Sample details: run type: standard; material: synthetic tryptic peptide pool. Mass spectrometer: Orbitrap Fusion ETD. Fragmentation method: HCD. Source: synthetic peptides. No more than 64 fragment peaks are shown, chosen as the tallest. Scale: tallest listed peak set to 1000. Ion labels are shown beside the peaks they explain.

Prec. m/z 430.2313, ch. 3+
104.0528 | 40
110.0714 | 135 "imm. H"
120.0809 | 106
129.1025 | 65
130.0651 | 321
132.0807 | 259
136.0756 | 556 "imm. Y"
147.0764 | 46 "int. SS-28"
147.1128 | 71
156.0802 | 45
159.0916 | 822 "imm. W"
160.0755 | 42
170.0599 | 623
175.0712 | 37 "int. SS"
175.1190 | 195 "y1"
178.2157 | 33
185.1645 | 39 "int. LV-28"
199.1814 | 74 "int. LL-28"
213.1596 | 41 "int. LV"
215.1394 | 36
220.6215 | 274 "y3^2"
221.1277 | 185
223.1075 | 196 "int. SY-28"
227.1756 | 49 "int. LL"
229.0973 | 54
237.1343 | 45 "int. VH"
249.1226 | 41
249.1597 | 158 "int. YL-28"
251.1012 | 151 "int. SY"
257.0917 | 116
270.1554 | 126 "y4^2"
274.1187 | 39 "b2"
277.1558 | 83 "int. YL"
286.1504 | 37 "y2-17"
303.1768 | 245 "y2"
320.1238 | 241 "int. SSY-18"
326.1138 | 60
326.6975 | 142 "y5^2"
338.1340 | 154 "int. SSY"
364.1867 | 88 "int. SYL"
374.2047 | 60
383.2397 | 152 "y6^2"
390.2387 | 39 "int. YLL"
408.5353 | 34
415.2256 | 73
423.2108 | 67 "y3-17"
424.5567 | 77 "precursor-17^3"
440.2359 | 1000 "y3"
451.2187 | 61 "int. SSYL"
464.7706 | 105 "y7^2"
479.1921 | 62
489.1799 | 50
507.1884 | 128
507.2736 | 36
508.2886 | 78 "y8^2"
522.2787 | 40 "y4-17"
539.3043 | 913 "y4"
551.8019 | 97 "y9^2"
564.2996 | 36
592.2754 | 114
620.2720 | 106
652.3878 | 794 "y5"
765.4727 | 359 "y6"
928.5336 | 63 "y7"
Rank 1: WSSYLLVHQR [high]
Elemental formula: C60H89N17O15
Calculated mass: 1287.6724 Da
Cleavages seen: 9 of 9
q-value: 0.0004
Measured neutral mass: 1287.672 Da